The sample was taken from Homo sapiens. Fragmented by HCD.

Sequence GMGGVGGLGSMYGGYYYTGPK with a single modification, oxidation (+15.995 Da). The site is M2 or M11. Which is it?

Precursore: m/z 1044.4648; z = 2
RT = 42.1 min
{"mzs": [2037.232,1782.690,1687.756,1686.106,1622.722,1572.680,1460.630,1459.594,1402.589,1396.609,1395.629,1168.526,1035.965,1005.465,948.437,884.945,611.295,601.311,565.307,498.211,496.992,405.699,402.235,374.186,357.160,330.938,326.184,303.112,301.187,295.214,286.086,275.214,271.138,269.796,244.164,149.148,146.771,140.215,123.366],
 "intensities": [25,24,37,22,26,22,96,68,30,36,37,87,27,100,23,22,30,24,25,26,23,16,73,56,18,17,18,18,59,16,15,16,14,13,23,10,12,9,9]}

The modified site is M11, giving GMGGVGGLGSM[Oxidation]YGGYYYTGPK. It is M11, and not M2, that fits y12 at 1402.589, y13 at 1459.594 and y14 at 1572.680.

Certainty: secure
Interpreted peaks: {"y2": 244.164, "int(GGVG)": 271.138, "y3": 301.187, "b4": 303.112, "y4": 402.235, "b7-H2O": 498.211, "y5": 565.307, "b8-H2O": 611.295, "y8": 948.437, "y9": 1005.465, "parent-NH3^2+": 1035.965, "y10": 1168.526, "y12": 1402.589, "y13": 1459.594, "y14": 1572.680}